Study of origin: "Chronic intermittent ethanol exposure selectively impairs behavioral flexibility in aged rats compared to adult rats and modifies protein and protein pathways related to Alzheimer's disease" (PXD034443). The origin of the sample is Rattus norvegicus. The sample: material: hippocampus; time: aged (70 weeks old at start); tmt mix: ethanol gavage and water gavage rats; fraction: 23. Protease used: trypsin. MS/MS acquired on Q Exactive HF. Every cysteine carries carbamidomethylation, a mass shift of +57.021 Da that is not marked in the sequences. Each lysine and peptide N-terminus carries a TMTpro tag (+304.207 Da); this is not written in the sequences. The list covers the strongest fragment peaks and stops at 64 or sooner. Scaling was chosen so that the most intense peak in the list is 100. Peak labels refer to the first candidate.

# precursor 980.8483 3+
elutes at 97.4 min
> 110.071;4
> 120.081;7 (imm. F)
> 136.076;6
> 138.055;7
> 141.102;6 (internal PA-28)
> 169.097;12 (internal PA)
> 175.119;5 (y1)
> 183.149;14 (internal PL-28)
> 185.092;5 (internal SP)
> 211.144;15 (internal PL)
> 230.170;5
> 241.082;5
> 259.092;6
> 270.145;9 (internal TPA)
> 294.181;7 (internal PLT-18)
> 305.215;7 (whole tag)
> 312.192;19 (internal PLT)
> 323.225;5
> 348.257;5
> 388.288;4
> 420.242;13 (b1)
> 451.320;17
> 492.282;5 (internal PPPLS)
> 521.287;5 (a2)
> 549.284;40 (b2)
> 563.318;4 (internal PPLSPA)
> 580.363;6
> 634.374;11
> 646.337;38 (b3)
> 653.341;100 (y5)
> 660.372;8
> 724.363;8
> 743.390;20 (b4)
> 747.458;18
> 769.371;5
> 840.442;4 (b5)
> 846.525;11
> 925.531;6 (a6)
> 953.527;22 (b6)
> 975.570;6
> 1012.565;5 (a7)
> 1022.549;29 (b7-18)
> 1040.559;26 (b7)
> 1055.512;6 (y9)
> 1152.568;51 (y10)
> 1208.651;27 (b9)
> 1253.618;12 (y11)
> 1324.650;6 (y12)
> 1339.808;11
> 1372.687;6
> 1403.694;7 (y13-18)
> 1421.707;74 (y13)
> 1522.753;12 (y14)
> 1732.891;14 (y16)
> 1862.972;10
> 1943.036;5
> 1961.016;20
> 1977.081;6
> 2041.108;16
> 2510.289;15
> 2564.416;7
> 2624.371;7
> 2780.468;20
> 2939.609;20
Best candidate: DEPPPLSPAPLTPATPSSLDPFFSR (prob. 0.99)
Calculated mass: 2939.5241 Da | Intensity explained: 69% | Backbone bonds with an ion: 16 of 24 | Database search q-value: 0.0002